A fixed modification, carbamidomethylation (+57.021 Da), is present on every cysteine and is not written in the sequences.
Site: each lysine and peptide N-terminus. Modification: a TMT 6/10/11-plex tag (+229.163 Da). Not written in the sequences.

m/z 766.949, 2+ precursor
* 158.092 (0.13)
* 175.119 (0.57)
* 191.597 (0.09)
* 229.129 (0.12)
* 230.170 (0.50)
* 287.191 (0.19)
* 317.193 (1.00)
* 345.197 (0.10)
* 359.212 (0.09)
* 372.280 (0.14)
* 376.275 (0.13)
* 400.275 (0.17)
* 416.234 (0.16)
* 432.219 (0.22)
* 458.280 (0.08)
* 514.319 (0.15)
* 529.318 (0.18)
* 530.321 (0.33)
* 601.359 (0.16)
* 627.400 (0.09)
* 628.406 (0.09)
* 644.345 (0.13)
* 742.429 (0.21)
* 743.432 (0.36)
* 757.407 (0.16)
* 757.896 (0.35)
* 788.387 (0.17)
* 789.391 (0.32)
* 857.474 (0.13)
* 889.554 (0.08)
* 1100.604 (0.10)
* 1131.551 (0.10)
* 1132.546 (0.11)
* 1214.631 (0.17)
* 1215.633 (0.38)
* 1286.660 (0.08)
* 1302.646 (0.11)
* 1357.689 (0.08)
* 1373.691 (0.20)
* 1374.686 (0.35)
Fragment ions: 376.275 -> y1 +K; 889.554 -> y6; 359.212 -> b1 +E; 458.280 -> b2 +V; 529.318 -> b3 +A; 644.345 -> b4 +D; 230.170 -> whole tag
Candidates:
1) EVADASELLK (prob. 90%)
PTMs: only the fixed ones
Chemical formula: C62[13C]8H119N13[15N]2O22
Monoisotopic mass: 1531.8863 Da
Intensity explained: 14%
Backbone bonds with an ion: 5 of 9
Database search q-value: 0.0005
Neutral mass: 1531.883 Da
Probable co-eluting peptide: GINLDNLEDAAR (2+), giving 175.119 -> y1; 317.193 -> y3; 400.275 -> b2; 432.219 -> y4; 514.319 -> b3; 627.400 -> b4; 742.429 -> b5; 788.387 -> y7

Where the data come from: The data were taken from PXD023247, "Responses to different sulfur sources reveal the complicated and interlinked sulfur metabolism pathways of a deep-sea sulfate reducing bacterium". Sample from Oceanidesulfovibrio marinus. Sample conditions: run type: fraction series; strain: CS1; material: cells. Digested with trypsin. Instrument: Q Exactive Plus; fragmentation: HCD.